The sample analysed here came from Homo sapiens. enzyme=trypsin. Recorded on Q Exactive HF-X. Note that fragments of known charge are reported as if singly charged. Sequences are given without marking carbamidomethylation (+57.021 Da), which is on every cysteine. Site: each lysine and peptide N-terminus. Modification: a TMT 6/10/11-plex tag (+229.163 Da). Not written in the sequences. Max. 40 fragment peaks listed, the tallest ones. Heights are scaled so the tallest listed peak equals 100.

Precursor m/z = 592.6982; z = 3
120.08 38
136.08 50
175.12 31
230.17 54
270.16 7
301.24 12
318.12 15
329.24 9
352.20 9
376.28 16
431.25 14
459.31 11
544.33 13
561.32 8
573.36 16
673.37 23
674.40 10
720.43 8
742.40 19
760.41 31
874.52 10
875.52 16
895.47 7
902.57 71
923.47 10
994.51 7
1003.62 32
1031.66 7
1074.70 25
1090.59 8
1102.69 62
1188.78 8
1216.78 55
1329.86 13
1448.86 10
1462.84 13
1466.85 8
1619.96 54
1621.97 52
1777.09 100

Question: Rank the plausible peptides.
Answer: VKTDTVLILCR - 0.99

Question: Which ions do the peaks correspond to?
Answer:
175.12 y1 +R
561.32 y4 +ILC
674.40 y5 +L
874.52 y7 +TV
1090.59 y9 +TD
329.24 b1 +V
902.57 b4 +KTD
1003.62 b5 +T
1102.69 b6 +V
318.12 y2-NH3
301.24 a1
1074.70 a6
230.17 whole tag

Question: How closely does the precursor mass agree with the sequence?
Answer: theoretical_mz=592.6988; error=-1.0 ppm.

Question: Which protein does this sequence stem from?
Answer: Calcyclin-binding protein (CACYBP, Q9HB71), residues 145 to 155.